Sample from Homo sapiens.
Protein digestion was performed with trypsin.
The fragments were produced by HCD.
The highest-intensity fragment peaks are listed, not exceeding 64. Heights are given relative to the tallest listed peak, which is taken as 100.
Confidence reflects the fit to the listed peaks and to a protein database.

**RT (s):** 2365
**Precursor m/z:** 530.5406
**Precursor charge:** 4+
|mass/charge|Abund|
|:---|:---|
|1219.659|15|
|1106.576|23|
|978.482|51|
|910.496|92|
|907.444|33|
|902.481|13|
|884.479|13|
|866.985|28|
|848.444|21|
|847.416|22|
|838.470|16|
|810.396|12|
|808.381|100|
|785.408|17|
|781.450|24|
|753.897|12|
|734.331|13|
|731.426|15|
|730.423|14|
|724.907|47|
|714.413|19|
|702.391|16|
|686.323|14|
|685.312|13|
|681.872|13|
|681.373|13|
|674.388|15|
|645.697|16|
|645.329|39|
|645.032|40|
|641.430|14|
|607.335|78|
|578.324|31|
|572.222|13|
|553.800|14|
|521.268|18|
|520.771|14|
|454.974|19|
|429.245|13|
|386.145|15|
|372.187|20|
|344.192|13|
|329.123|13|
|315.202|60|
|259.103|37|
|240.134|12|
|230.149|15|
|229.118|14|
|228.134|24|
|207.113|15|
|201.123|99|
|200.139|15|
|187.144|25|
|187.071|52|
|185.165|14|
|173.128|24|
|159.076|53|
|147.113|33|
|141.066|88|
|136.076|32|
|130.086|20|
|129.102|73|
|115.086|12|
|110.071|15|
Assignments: 147.113 [y1+] | 315.202 [y3+] | 429.245 [y4+] | 808.381 [y7+] | 907.444 [y8+] | 978.482 [y9+] | 1106.576 [y10+] | 553.800 [y10++] | 1219.659 [y11+] | 674.388 [y12++] | 724.907 [y13++] | 781.450 [y14++] | 838.470 [y15++] | 866.985 [y16++] | 578.324 [y16+++] | 910.496 [y17++] | 607.335 [y17+++] | 645.032 [y18+++] | 187.071 [b2+] | 129.102 [y1-H2O+] | 130.086 [y1-NH3+] | 200.139 [y2-H2O+] | 201.123 [y2-NH3+] | 159.076 [a2+] | 228.134 [int(NI)] | 229.118 [int(DI)] | 230.149 [int(TK)] | 259.103 [int(SGN)] | 372.187 [int(ISGN)] | 136.076 [imm Y]
Rank 1: ADISGNITKIKAVYDTNPAK
Match probability: 0.99
PTMs: none
Molecular formula: C93H155N25O31
Cleavages seen: 15 of 19
From protein: Glycolipid transfer protein (GLTP, Q9NZD2)
Protein positions: 47-66
Measured neutral mass: 2118.133 Da
Order taken from the database: A1-D2, Y14-T16, P18-A19